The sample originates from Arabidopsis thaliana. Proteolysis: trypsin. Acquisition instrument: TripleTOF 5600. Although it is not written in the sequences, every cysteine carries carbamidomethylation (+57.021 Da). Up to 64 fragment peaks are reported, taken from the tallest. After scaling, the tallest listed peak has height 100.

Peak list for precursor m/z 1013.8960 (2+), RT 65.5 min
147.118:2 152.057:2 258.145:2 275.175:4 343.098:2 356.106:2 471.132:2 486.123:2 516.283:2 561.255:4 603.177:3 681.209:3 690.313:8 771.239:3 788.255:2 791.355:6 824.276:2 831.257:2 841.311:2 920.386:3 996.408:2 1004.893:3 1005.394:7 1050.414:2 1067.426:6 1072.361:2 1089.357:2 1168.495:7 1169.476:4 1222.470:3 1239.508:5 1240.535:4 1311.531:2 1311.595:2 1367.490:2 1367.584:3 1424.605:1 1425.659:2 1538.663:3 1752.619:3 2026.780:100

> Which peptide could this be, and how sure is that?
EEDDNGGAATM(+15.99)ETENGDQK
Chance of being right: 0.99

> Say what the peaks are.
2026.780 precursor, 690.313 y6, 1005.394 precursor-NH3²⁺, 1168.495 y10, 1067.426 y9, 791.355 y7, 1239.508 y11, 275.175 y2, 561.255 y5, 1367.584 y13, 1752.619 b17, 1004.893 precursor-H2O²⁺, 771.239 b8-NH3, 920.386 y8, 1222.470 y11-NH3, 1538.663 y15, 788.255 b8, 841.311 b9-H2O, 258.145 y2-NH3, 356.106 b3-H2O, 471.132 b4-H2O, 1050.414 y9-NH3, 1089.357 b11-H2O, 1424.605 y14

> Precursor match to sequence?
Error in ppm: +3.4 (calculated m/z 1013.8925).

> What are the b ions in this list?
b8 and b17.

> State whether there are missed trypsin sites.
Zero missed sites.